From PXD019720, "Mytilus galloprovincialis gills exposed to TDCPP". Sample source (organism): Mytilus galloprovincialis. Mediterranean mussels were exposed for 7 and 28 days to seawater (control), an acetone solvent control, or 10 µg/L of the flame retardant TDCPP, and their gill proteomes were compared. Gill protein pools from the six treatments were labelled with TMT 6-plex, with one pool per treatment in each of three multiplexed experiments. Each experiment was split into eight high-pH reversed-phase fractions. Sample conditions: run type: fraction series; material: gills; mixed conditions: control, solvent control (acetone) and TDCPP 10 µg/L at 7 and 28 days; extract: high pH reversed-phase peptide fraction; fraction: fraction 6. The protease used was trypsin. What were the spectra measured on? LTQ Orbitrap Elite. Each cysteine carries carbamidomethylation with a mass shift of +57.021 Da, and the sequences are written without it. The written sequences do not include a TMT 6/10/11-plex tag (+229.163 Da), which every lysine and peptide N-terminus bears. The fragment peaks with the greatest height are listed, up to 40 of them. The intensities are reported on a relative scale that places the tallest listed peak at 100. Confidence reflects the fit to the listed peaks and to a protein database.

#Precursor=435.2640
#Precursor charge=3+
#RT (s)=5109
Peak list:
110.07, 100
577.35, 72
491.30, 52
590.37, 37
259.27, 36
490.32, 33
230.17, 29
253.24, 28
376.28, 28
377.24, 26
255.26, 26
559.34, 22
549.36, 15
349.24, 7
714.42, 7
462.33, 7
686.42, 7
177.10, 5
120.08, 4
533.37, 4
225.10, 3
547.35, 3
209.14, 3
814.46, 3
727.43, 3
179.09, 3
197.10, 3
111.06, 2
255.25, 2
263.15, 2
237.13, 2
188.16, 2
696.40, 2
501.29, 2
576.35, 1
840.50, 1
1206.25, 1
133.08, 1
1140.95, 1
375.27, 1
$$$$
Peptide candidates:
1. FLSHVDK, probability 99%
PTMs: only the fixed ones
Formula: C55[13C]8H100N12[15N]2O15
Calculated monoisotopic mass: 1302.7702 Da
Precursor error: +0.0 ppm
Intensity explained: 79%
Cleavages seen: 6 of 6
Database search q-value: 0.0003
Source protein: thiopurine S-methyltransferase (MGAL_10B062599, A0A8B6DL36)
Position in protein: 23-29
Taxon: Mytilus galloprovincialis
Assignments: immonium H 110.07, b(3) 577.35, y(2) 491.30, y(3) 590.37, b(2) 490.32, whole tag 230.17, y(1) 376.28, b(1) 377.24, b(3)-H2O 559.34, a(3) 549.36, a(1) 349.24, b(4) 714.42, a(2) 462.33, a(4) 686.42, immonium F 120.08, internal SH 225.10, internal HV-CO 209.14, y(5) 814.46, y(4) 727.43, internal SH-CO 197.10, internal HV 237.13, b(4)-H2O 696.40